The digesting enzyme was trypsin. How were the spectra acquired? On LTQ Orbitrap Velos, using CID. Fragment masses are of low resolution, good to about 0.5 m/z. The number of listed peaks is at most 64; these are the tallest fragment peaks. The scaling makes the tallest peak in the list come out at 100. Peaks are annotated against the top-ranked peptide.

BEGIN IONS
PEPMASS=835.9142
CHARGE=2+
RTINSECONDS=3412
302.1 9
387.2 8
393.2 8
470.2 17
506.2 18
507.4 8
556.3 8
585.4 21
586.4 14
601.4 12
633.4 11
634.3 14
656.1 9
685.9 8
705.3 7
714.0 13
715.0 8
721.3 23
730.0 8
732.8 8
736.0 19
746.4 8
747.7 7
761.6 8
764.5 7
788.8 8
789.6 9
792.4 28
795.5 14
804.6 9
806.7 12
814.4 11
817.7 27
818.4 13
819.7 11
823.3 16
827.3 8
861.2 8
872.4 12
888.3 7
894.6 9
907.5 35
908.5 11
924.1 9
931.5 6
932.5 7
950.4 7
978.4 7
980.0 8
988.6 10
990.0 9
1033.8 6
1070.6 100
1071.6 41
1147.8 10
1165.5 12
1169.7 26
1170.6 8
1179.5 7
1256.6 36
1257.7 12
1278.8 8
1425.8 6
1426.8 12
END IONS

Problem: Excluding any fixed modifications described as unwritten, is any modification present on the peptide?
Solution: Yes, the peptide is modified: oxidation on M13.

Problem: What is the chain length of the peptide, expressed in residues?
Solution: 15 residues.

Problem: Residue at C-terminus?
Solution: Arginine, written R.

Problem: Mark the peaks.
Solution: 393.2 is y_3 | 506.2 is y_4 | 634.3 is y_5 | 721.3 is y_6 | 792.4 is y_7 | 907.5 is y_8 | 1070.6 is y_9 | 1169.7 is y_10 | 585.4 is y_10^2 | 1256.6 is y_11 | 1426.8 is y_13 | 714.0 is y_13^2 | 302.1 is b_3 | 601.4 is b_6 | 764.5 is b_7 | 950.4 is b_9 | 1165.5 is b_11 | 1278.8 is b_12 | 1425.8 is b_13 | 746.4 is b_7-H2O | 932.5 is b_9-H2O | 387.2 is a_4 | 507.4 is y_4 isotope | 908.5 is y_8 isotope | 1071.6 is y_9 isotope | 1170.6 is y_10 isotope | 1257.7 is y_11 isotope

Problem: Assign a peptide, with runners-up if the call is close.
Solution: IMGLSVYDASQLM(ox)AR 0.99

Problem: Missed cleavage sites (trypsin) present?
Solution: No missed sites.

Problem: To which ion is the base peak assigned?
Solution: m/z 1070.6 is labelled y_9, which refers to the last 9 residues (YDASQLMAR), charge 1+.

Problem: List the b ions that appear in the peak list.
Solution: b3, b6, b7, b9, b11, b12 and b13.

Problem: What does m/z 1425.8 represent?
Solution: The ion b_13 gives the peak at m/z 1425.8; it corresponds to the first 13 residues (IMGLSVYDASQLM), charge 1+.